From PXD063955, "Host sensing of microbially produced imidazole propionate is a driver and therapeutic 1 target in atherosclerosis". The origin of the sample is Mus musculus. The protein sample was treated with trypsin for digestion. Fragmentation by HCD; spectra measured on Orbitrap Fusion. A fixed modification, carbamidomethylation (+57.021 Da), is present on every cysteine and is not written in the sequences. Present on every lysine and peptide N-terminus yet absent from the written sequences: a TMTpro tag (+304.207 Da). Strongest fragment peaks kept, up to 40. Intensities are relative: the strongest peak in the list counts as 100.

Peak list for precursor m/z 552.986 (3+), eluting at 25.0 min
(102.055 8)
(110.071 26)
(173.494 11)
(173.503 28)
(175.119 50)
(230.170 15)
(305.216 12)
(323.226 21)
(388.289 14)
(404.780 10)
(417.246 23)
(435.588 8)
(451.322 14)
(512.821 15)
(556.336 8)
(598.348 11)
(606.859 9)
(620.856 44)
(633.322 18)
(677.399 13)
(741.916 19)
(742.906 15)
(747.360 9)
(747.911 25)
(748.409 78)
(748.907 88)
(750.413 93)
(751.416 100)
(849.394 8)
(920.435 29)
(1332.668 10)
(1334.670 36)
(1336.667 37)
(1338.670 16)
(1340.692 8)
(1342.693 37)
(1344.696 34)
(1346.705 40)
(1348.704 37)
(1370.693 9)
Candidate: KASESELER (0.99)
Modifications: only the fixed ones
Calculated monoisotopic mass: 1655.9339 Da
Protein match: Plectin (Plec, Q9QXS1)
Position in protein: 2045-2053
Measured neutral mass: 1655.936 Da
Peaks accounted for:
102.055  Imm-E
175.119  y1
305.216  whole tag
404.780  b2(2+)
417.246  y3
512.821  b4(2+)
556.336  b5(2+)
620.856  b6(2+)
633.322  y5
677.399  b7(2+)
741.916  b8(2+)
849.394  y7
920.435  y8